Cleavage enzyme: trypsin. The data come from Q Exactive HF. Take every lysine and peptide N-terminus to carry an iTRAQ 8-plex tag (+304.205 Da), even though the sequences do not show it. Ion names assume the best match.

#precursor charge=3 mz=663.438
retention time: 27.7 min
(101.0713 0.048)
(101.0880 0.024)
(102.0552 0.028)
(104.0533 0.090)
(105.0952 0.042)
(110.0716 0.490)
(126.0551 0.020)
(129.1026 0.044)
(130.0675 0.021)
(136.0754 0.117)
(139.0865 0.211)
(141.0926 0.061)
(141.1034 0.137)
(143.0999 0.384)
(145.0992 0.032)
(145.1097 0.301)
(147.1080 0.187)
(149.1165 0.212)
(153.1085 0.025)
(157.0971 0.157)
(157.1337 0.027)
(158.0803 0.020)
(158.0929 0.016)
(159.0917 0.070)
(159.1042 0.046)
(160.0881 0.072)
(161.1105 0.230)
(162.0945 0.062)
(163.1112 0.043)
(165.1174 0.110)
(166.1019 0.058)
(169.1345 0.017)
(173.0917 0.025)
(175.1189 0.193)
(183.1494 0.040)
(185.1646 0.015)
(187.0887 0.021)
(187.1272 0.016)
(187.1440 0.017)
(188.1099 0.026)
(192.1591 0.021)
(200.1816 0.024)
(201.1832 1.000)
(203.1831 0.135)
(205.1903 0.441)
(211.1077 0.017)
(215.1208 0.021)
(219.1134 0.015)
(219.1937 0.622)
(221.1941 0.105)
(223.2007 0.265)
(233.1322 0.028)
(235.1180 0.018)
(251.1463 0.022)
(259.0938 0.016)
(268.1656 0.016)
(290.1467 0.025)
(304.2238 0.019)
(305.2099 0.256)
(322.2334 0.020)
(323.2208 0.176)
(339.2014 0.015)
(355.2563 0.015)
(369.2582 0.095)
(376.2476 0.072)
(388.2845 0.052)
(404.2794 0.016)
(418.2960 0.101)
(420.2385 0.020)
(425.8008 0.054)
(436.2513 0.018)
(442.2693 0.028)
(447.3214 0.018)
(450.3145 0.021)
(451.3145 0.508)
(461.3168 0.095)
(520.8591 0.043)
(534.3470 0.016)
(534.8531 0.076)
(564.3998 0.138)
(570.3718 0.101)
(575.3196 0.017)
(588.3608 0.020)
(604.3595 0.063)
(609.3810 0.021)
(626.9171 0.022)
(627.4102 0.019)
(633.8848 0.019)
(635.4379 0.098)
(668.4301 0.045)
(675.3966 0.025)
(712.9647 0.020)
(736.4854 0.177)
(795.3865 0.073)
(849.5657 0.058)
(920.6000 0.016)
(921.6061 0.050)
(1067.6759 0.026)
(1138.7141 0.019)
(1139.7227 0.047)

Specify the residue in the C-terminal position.
Lysine, symbol K.

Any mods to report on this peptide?
No modifications to list.

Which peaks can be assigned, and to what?
mz,ion
451.3145,y_1
564.3998,y_2
635.4379,y_3
736.4854,y_4
849.5657,y_5
920.6000,y_6
1067.6759,y_7
534.3470,y_7++
1138.7141,y_8
369.2582,b_1++
425.8008,b_2++
461.3168,b_3++
534.8531,b_4++
1139.7227,b_5
570.3718,b_5++
626.9171,b_6++
712.9647,b_8++
668.4301,b_7-H2O++
305.2099,cleaved tag

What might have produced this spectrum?
KIAFAITAIK
Chance of being right: 99%